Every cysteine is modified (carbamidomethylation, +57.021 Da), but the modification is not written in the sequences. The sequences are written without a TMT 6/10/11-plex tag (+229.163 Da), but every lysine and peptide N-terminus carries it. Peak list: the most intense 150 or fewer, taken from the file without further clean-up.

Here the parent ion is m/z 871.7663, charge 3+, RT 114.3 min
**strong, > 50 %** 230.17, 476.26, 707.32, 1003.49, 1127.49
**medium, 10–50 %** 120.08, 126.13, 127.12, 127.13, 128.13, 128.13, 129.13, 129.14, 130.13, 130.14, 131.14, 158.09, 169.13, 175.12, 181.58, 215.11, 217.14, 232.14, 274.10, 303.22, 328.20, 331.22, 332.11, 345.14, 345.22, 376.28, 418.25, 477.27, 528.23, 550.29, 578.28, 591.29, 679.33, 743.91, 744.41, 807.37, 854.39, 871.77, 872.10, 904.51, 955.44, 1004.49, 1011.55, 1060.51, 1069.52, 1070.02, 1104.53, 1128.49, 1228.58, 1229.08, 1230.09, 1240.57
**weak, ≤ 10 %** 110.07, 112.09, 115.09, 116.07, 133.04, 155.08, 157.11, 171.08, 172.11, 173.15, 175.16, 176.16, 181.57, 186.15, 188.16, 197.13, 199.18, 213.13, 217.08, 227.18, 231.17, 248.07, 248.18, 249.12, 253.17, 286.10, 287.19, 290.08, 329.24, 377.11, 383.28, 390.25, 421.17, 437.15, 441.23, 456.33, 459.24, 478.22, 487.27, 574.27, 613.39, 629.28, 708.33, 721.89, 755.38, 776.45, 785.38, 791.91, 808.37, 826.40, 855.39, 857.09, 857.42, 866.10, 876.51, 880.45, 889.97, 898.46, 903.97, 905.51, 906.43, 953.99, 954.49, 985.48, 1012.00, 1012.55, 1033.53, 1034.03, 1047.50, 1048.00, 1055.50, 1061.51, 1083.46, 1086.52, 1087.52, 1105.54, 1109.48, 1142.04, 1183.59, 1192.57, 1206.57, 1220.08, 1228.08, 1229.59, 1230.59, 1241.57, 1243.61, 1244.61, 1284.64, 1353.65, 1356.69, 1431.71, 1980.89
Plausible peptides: {"TSCEFTGDILRTPVSEDMLGR": "firm, 99%"}
Mods: only the fixed ones
Calculated mass: 2612.2777 Da
Error: -0.3 ppm
Matched intensity: 81%
Bonds covered: 18 of 20
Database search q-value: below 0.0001
Protein's organism: Mus musculus
Neutral mass: 2612.277 Da
Order taken from the database: G7-D8, S15-E16
Explained peaks: y1 +R = 175.12, y2 +G = 232.14, y3 +L = 345.22, y4 +M = 476.26, y5 +D = 591.29, y7 +SE = 807.37, y8 +V = 906.43, y9 +P = 1003.49, y10 +T = 1104.53, y13 2+ +ILR = 743.91, y16 2+ +TGD = 880.45, y17 2+ +F = 953.99, y20 2+ +SCE = 1142.04, b1 +T = 331.22, b2 +S = 418.25, b3 +C = 578.28, b4 +E = 707.32, b5 +F = 854.39, b6 +T = 955.44, b8 +GD = 1127.49, b9 +I = 1240.57, b10 +L = 1353.65, b11 2+ +R = 755.38, b14 2+ +TPV = 903.97, b16 2+ +SE = 1012.00, b17 2+ +D = 1069.52, y1-H2O = 157.11, y1-NH3 = 158.09, y2-NH3 = 215.11, y3-NH3 = 328.20, y4-NH3 = 459.24, y5-NH3 = 574.27, y9-H2O = 985.48, y10-H2O = 1086.52, y11-NH3 = 1243.61, y12-NH3 = 1356.69, b8-H2O = 1109.48, b17-H2O 2+ = 1060.51, a1 = 303.22, a2 = 390.25, a3 = 550.29, a4 = 679.33, a5 = 826.40, parent-NH3 3+ = 866.10, parent 3+ = 871.77, int. PV-CO = 169.13, int. PV = 197.13, int. IL-CO = 199.18, int. SE = 217.08, int. IL = 227.18, int. SC = 248.07, int. FT = 249.12, int. TGD = 274.10, int. CE = 290.08, int. SED = 332.11, int. SCE = 377.11, int. ILR = 383.28, int. FTGD = 421.17, int. CEF = 437.15, int. PVSED = 528.23, Imm-R-NH3 = 112.09, Imm-F = 120.08, Imm-C(cam) = 133.04, cleaved tag = 230.17, tag reporter = 126.13, tag reporter = 127.12, tag reporter = 127.13, tag reporter = 128.13, tag reporter = 128.13, tag reporter = 129.13, tag reporter = 129.14, tag reporter = 130.13, tag reporter = 130.14, tag reporter = 131.14, cleaved tag isotope = 231.17, y4 isotope = 477.27, b4 isotope = 708.33, y13 2+ isotope = 744.41, y7 isotope = 808.37, b5 isotope = 855.39, parent 3+ isotope = 872.10, y17 2+ isotope = 954.49, y9 isotope = 1004.49, b17 2+ isotope = 1070.02, y10 isotope = 1105.54, b8 isotope = 1128.49, b9 isotope = 1241.57, y11-NH3 isotope = 1244.61

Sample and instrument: organism=Mus musculus. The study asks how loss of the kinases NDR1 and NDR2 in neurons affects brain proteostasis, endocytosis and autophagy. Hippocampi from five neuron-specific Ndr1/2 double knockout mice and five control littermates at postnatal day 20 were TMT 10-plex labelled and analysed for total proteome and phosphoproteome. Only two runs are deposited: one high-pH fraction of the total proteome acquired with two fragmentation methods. The sample: strain: C57BL/6J background; material: hippocampus; time: postnatal day 20; extract: total proteome (phospho-enrichment flow-through), high-pH reversed-phase fraction; tmt mix: 5 control and 5 Ndr1/2 double knockout hippocampi; fraction: high-pH fraction 4. The proteins were cleaved with trypsin. Setup: Orbitrap Eclipse, HCD.